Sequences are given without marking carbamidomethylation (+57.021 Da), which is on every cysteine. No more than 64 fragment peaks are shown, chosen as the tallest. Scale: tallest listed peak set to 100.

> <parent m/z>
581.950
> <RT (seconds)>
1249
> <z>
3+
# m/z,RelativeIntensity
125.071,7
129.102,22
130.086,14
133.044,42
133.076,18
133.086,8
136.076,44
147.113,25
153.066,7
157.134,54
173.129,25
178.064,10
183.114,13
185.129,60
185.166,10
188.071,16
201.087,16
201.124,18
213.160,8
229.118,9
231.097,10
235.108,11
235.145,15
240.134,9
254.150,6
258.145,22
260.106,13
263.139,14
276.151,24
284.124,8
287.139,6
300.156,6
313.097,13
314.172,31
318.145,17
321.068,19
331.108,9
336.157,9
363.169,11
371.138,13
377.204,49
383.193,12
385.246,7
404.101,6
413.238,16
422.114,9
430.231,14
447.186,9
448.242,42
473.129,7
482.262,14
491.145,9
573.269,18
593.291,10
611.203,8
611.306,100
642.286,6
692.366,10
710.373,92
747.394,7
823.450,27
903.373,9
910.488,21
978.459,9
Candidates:
* IAEVCCTSIVYATEK (toss-up)
* LAEVCCTSIVYATEK (toss-up)
Mass alone cannot separate the I and L versions.
Precursor neutral mass: 1742.828 Da
Ions assigned (first sequence): 611.306 (y5+), 710.373 (y6+), 185.129 (b2+), 157.134 (a2+), 377.204 (y3+), 136.076 (imm(Y)), 448.242 (y4+), 133.044 (imm(C(cam))), 314.172 (b3+), 823.450 (y7+), 147.113 (y1+), 173.129 (internal SI-CO), 276.151 (y2+), 129.102 (y1-H2O+), 258.145 (y2-H2O+), 910.488 (y8+), 321.068 (internal CC), 201.124 (internal SI), 573.269 (b5+), 318.145 (internal YAT-H2O), 201.087 (internal AE), 413.238 (b4+), 235.145 (internal VY-CO), 263.139 (internal VY), 130.086 (y1-NH3+), 430.231 (y4-H2O+), 260.106 (internal VC), 183.114 (internal SI-H2O), 235.108 (internal YA), 692.366 (y6-H2O+), 185.166 (internal IV-CO), 231.097 (internal TE), 593.291 (y5-H2O+), 336.157 (internal YAT), 903.373 (b8-H2O+), 229.118 (internal EV), 422.114 (internal CCT), 213.160 (internal IV), 385.246 (a4+), 300.156 (internal AEV)

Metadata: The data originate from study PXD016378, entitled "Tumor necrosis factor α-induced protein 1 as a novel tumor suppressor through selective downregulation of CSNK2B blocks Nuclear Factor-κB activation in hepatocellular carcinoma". Source species: Homo sapiens. Experimental condition: strain: MHCC97H; material: cells; genotype: overexpression of Myc-tagged TNFAIP1; treatment: anti-Myc co-immunoprecipitation; extract: anti-Myc pull-down, in-gel tryptic digest. enzyme=trypsin. The fragmentation method was HCD, and the measurements were made on Q Exactive HF-X.